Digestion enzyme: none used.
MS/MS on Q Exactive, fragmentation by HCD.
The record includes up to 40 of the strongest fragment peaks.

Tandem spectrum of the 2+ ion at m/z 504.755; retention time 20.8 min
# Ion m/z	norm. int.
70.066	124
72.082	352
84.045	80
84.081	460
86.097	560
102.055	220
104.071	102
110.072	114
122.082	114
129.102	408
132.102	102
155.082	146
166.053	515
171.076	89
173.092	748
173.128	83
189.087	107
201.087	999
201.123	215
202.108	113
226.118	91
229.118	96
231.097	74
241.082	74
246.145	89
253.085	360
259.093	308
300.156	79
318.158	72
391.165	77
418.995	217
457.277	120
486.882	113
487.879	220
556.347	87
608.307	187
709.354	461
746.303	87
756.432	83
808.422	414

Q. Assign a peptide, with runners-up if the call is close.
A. AEVTKQVSM[Oxidation]
Chance of being right: 0.99

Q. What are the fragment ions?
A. y_1 = 166.053; y_2 = 253.085; y_5 = 608.307; y_6 = 709.354; y_7 = 808.422; b_2 = 201.087; b_3 = 300.156; b_7 = 756.432; y_2-64 = 189.087; a_2 = 173.092; VT-28 internal = 173.128; VT internal = 201.123; EV internal = 229.118; VTKQ internal = 457.277; imm. V = 72.082; imm. E-18 = 84.045; imm. K-17 = 84.081; imm. E = 102.055

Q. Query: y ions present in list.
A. y1, y2, y5, y6 and y7.

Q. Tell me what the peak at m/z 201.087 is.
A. m/z 201.087 is labelled b_2, which refers to the first 2 residues (AE), charge 1+.

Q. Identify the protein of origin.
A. Huntingtin-interacting protein 1 (HIP1, O00291), residues 490 to 498.